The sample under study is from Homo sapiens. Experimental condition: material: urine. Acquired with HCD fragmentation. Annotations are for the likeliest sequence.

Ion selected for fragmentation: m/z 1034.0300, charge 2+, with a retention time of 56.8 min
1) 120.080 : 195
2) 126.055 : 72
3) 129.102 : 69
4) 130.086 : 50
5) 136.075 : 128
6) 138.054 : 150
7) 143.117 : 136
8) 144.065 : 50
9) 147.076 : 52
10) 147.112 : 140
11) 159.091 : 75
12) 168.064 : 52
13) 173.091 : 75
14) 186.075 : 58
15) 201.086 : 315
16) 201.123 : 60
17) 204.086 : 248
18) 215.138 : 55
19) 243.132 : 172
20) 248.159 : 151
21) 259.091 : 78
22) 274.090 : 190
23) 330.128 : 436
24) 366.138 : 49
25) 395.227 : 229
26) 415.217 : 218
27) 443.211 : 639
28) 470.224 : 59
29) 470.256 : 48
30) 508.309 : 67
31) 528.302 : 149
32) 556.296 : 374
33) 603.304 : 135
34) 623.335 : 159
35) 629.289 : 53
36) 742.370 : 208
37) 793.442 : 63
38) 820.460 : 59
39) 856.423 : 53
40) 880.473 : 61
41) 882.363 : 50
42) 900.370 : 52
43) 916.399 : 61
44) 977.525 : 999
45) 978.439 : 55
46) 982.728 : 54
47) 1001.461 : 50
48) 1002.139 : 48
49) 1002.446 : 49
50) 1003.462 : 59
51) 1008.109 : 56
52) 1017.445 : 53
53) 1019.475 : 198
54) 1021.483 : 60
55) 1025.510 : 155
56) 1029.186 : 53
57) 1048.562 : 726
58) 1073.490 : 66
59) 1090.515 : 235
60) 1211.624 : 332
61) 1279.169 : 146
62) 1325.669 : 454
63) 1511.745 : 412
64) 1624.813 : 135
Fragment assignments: 147.112 y1 +K; 248.159 y2 +T; 395.227 y3 +F; 508.309 y4 +I; 623.335 y5 +D; 793.442 y7 +GI; 880.473 y8 +S; 977.525 y9 +P; 1048.562 y10 +A; 1211.624 y11 +Y; 1325.669 y12 +N; 1511.745 y13 +W; 201.086 b2 +AE; 330.128 b3 +E; 443.211 b4 +I; 556.296 b5 +I; 742.370 b6 +W; 856.423 b7 +N; 1019.475 b8 +Y; 1090.515 b9 +A; 129.102 y1-H2O; 130.086 y1-NH3; 1001.461 b8-H2O; 1002.446 b8-NH3; 1073.490 b9-NH3; 173.091 a2; 415.217 a4; 528.302 a5; 1025.510 precursor-NH3^2+; 215.138 internal-EI-CO; 243.132 internal-EI; 259.091 internal-EE; 470.224 internal-PSGID; 120.080 imm(F); 136.075 imm(Y); 159.091 imm(W)
Candidate sequences:
  AEEIIWNYAPSGIDIFTK: 99%
Modified residues: none
Formula: C97H143N21O29
Calculated mass: 2066.0361 Da
Bonds covered: 15 of 17
Protein: Ceruloplasmin (CP, P00450)
Residues: 378-395
Protein's organism: Homo sapiens
Neutral mass: 2066.045 Da